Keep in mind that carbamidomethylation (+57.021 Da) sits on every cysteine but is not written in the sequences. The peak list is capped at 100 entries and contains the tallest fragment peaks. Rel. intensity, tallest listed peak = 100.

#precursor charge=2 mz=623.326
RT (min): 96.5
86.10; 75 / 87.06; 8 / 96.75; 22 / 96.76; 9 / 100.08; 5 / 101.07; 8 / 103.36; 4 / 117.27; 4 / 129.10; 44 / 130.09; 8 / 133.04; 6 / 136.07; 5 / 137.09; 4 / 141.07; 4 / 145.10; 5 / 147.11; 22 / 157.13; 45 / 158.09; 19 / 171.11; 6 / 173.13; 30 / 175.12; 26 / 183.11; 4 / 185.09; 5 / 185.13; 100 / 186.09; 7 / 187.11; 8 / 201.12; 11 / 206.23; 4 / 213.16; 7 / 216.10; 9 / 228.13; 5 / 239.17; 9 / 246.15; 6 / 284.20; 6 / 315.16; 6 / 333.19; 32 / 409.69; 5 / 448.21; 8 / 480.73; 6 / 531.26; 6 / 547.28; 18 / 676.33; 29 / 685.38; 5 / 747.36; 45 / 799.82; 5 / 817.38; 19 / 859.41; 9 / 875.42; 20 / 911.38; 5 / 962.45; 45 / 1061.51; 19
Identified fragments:
m/z 175.12: y1
m/z 333.19: y3
m/z 448.21: y4
m/z 547.28: y5
m/z 676.33: y6
m/z 747.36: y7
m/z 875.42: y8
m/z 962.45: y9
m/z 531.26: y10++
m/z 185.13: b2
m/z 284.20: b3
m/z 158.09: y1-NH3
m/z 157.13: a2
m/z 171.11: int AV
m/z 187.11: int VS
m/z 216.10: int SQ
m/z 315.16: int VSQ
m/z 86.10: imm L/I
m/z 101.07: imm Q
Candidate sequences:
- IAVSQAEVDTGR (confident, 99%)
Modifications: none | Elemental formula: C51H88N16O20 | Explained intensity: 62% | Cleavages seen: 9 of 11 | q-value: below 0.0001 | From protein: Annexin (TRIADDRAFT_53595, B3RPM7) | Observed mass: 1244.637 Da | Order not shown by the fragments: I1-A2, T10-G11

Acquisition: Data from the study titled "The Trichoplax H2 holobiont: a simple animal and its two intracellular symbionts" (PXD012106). Organism: Trichoplax sp. H2. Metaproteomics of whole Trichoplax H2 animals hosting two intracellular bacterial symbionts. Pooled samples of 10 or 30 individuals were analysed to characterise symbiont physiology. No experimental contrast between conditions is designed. The sample: material: whole animals. Enzymatic digestion was performed using trypsin. Recorded with HCD fragmentation (instrument: Q Exactive).